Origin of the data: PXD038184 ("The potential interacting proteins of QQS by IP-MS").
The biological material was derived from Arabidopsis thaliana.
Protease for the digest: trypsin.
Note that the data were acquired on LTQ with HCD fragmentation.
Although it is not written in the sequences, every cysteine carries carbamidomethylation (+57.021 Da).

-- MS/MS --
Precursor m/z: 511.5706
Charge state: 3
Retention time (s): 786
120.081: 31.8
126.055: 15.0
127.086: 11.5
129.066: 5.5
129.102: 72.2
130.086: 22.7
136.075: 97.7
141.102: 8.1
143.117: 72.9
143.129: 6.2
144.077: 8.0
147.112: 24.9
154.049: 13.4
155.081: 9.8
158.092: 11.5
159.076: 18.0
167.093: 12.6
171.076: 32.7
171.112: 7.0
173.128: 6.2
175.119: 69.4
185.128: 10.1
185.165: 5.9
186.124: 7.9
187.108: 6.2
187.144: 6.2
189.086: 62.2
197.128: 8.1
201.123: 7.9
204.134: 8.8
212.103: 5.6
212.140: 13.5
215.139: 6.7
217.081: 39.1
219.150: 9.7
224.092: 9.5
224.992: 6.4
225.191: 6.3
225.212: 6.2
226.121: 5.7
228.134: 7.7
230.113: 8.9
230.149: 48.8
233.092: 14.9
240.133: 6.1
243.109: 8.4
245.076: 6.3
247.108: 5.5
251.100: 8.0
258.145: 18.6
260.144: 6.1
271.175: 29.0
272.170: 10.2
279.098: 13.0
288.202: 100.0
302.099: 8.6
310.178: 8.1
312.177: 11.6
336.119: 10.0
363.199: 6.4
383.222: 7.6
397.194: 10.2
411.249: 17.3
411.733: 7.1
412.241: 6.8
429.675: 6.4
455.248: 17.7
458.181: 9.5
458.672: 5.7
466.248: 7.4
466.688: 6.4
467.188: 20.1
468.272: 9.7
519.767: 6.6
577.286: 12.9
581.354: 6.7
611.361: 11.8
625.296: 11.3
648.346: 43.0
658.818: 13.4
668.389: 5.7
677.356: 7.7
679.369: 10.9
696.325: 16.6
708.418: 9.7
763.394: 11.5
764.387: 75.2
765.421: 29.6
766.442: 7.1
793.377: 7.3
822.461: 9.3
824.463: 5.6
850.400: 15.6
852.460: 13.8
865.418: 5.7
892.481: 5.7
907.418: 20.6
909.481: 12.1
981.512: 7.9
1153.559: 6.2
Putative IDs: not identified
Precursor neutral mass: 1531.690 Da